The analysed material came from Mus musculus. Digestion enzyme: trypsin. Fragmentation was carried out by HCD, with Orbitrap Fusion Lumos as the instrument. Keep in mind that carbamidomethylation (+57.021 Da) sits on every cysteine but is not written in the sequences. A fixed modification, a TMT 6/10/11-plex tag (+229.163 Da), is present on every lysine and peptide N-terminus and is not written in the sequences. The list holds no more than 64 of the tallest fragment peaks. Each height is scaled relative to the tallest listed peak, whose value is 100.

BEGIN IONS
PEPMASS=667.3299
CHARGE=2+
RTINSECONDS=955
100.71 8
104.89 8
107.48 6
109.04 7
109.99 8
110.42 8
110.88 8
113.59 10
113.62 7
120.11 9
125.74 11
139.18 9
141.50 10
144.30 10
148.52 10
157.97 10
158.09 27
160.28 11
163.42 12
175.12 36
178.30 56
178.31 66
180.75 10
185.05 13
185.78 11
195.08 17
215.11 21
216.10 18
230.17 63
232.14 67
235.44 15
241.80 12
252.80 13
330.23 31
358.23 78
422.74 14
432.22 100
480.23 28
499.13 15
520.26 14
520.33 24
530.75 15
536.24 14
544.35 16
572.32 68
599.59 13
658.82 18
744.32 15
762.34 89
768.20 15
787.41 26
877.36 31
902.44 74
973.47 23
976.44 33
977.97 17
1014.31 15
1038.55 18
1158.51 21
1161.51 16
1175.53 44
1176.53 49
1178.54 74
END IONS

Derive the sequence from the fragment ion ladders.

With m/z 667.3299 and charge 2+, the precursor has a neutral mass of 1332.645 Da.

y-ion ladder, read starting at the C-terminus, from H2O plus a proton (19.018):
y1 175.12: +156.10 = R
y2 232.14: +57.02 = G
y4 432.22: +200.08 = a gap (could be A + E, in either order)
y(n) 762.34: +330.12 = residues not identified by this step
y(n) 877.36: +115.02 = D
y(n) 976.44: +99.08 = V
Taking the last y ion from MH+ leaves 357.21 = Q with the terminal +229.16

Start at 1.007 (a proton) and follow the b series from the N-terminus:
b1 358.23: +357.22 = Q with the terminal +229.16
b3 572.32: +214.09 = a gap (could be D + V, in either order)
b5 787.41: +215.09 = a gap (could be N + T, or Q + S, in either order)
b6 902.44: +115.03 = D
b7 973.47: +71.03 = A
End of the b ladder to MH+ - H2O: 342.17 = a gap (could be R + W, in either order)

b 973.47 plus y 232.14 differs from the neutral mass plus two protons by 129.05 = E

Result: QVD[gap 215.09]DAEGR, incomplete where a mass is shown.

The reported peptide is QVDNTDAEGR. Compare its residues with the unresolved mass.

Gap 215.09 -> NT (215.091)
Whole peptide: calculated 1332.647 Da, measured 1332.645.

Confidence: 0.99
What each peak is: 175.12 = y1 | 232.14 = y2 | 432.22 = y4 | 762.34 = y7 | 877.36 = y8 | 976.44 = y9 | 358.23 = b1 | 572.32 = b3 | 787.41 = b5 | 902.44 = b6 | 973.47 = b7 | 158.09 = y1-NH3 | 215.11 = y2-NH3 | 744.32 = y7-H2O | 330.23 = a1 | 658.82 = precursor-NH3^2 | 216.10 = internal NT | 230.17 = cleaved tag